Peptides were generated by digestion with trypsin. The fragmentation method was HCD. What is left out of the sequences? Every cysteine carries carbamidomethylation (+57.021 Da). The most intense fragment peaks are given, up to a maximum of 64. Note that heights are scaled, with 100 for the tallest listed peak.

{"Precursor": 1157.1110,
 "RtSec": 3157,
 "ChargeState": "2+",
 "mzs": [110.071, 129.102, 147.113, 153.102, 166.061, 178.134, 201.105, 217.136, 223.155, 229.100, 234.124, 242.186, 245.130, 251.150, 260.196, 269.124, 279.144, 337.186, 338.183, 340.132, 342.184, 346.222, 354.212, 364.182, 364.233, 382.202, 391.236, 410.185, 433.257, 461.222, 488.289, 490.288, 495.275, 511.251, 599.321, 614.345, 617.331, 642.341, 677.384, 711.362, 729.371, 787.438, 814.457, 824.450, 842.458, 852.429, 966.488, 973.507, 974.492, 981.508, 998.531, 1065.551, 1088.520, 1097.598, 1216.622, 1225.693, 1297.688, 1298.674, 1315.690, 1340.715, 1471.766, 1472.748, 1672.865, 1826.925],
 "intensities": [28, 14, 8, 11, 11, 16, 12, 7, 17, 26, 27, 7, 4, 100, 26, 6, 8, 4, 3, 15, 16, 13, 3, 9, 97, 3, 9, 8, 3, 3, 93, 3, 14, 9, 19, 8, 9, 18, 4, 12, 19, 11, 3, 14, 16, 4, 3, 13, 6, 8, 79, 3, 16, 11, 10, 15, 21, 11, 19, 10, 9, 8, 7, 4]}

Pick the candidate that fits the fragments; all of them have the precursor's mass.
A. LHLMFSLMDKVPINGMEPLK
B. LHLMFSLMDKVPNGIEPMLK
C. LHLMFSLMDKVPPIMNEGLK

Option B.

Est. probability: 0.99
Peak annotations: {"imm. H": 110.07, "y1-H2O+": 129.10, "y1+": 147.11, "int PM-CO": 201.11, "int LM-CO": 217.14, "a2+": 223.16, "int PM": 229.10, "y2-H2O+": 242.19, "int LM": 245.13, "b2+": 251.15, "y2+": 260.20, "int PNG": 269.12, "int PML": 342.18, "b3-H2O+": 346.22, "b3+": 364.23, "y3+": 391.24, "y4+": 488.29, "b4+": 495.28, "int PNGIE": 511.25, "y5-H2O+": 599.32, "a5+": 614.35, "y5+": 617.33, "b5+": 642.34, "b6-H2O+": 711.36, "b6+": 729.37, "y7+": 787.44, "a7+": 814.46, "b7-H2O+": 824.45, "b7+": 842.46, "y17-H2O++": 966.49, "b8+": 973.51, "y9-NH3+": 981.51, "y9+": 998.53, "b9+": 1088.52, "y10+": 1097.60, "b10+": 1216.62, "y11+": 1225.69, "b11-H2O+": 1297.69, "b11-NH3+": 1298.67, "b11+": 1315.69, "y12+": 1340.72, "y13+": 1471.77}